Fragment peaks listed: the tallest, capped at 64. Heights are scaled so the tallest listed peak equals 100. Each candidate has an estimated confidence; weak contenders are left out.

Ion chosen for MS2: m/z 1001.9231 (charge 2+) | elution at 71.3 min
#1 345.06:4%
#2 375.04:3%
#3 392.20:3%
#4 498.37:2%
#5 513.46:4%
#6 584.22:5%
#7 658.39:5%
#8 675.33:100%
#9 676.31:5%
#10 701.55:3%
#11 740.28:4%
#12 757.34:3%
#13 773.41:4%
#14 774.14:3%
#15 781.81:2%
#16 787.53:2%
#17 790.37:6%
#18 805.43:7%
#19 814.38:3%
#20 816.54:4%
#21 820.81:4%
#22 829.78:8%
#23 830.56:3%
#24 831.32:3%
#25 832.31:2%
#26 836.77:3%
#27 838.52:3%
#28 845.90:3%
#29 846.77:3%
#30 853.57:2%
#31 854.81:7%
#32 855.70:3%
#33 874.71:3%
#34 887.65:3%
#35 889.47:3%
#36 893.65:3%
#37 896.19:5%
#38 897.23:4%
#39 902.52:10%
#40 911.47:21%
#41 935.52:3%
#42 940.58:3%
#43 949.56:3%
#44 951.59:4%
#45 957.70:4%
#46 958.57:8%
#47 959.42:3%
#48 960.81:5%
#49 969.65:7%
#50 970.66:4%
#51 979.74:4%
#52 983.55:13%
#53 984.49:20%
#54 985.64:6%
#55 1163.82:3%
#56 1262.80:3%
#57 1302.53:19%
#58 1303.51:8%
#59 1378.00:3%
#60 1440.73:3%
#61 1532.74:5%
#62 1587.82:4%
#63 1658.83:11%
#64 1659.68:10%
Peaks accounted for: 345.06 is y2 +YY | 1302.53 is y11 | 1532.74 is y13 +TE | 896.19 is y15++ +EE | 701.55 is b6 | 935.52 is b8 +PH | 1440.73 is b13 | 1587.82 is b14 +F | 1658.83 is b15 +A | 829.78 is b15++ | 911.47 is b16++ +Y | 902.52 is b16-H2O++ | 1303.51 is y11 13C | 1659.68 is b15 13C
Peptide: IVEETEPHM(ox)GGEDFAYY, probability 0.98
Elemental formula: C89H123N19O32S
Backbone bonds with an ion: 8 of 16
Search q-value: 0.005
Protein match: Amidohydrolase (HNR31_001580, A0A7W0C050)
Position in protein: 322-338
Precursor neutral mass: 2001.832 Da
Order taken from the database: I1-V2, T5-E6, P7-H8, M9-D13

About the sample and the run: Species sampled: Thermaerobacillus caldiproteolyticus. Cleavage enzyme: trypsin. Fragmentation: CID; instrument: LTQ Orbitrap Elite. Low-resolution MS/MS; allow 0.5 m/z on fragment masses.